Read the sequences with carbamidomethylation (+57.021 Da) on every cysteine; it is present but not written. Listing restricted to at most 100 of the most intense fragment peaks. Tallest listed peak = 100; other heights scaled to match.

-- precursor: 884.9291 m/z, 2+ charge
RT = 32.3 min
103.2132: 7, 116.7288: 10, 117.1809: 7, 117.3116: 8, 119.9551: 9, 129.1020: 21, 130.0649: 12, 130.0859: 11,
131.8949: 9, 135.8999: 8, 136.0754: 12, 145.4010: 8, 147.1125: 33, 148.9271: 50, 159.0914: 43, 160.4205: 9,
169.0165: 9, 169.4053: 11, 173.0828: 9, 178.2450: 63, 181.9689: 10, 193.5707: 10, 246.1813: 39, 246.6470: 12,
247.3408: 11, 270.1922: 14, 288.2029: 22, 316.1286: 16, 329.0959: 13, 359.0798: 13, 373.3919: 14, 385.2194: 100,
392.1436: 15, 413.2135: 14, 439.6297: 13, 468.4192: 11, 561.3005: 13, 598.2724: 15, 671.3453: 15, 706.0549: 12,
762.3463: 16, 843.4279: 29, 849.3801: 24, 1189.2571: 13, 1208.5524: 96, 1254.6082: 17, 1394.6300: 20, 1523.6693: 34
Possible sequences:
* RIN[Deamidated]GGATATYSDWEVK: very high
PTMs: deamidation on N3
Monoisotopic mass: 1767.8428 Da
Mass error: +0.5 ppm
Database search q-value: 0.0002
Fragment annotation:
m/z 129.10: y1-18
m/z 130.09: y1-17
m/z 136.08: Imm-Y
m/z 147.11: y1
m/z 159.09: Imm-W
m/z 246.18: y2
m/z 270.19: b2
m/z 316.13: int WE
m/z 385.22: b3
m/z 413.21: b9-18(2+)
m/z 561.30: y4
m/z 671.35: b7
m/z 762.35: b14(2+)
m/z 843.43: b9
m/z 1208.55: b12
m/z 1394.63: b13
m/z 1523.67: b14

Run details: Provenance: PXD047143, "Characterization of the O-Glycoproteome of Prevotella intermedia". The specimen is from Prevotella intermedia ATCC 25611 = DSM 20706. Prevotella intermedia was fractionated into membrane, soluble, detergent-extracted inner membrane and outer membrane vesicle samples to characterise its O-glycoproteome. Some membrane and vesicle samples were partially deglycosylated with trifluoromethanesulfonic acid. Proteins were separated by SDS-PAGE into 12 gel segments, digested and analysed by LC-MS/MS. Proteolysis: trypsin. These spectra were measured on Orbitrap Fusion Lumos.